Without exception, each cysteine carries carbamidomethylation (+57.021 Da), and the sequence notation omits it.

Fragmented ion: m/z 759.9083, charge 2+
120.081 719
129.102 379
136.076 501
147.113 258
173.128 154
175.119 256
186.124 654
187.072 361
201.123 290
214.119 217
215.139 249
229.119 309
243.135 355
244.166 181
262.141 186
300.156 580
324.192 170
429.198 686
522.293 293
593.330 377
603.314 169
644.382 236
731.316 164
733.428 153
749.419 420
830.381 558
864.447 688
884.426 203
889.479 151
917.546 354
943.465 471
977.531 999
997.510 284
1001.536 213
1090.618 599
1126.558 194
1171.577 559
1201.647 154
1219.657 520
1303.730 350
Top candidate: DAIEIIDGVAFIDK
How sure: firm, 99%
Modified residues: none
Elemental formula: C69H111N15O23
Calculated monoisotopic mass: 1517.7977 Da
Mass error: +2.8 ppm
Intensity explained: 58%
Observed mass: 1517.802 Da
Peptide ends: one end was not made by the enzyme
Residues the ladder does not order: D1-A2, G8-V9, F11-I12
What each peak is: y9 at 977.531; F immonium at 120.081; y8 at 864.447; b4 at 429.198; y10 at 1090.618; b3 at 300.156; y11 at 1219.657; y7 at 749.419; y1-H2O at 129.102; y5 at 593.330; b2 at 187.072; internal IE at 243.135; internal ID at 229.119; y4 at 522.293; internal ID-CO at 201.123; y1 at 147.113; internal IE-CO at 215.139; y2 at 262.141; y11-H2O at 1201.647

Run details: Peptides were produced with trypsin as the protease. The measurements were made on Orbitrap Exploris 480.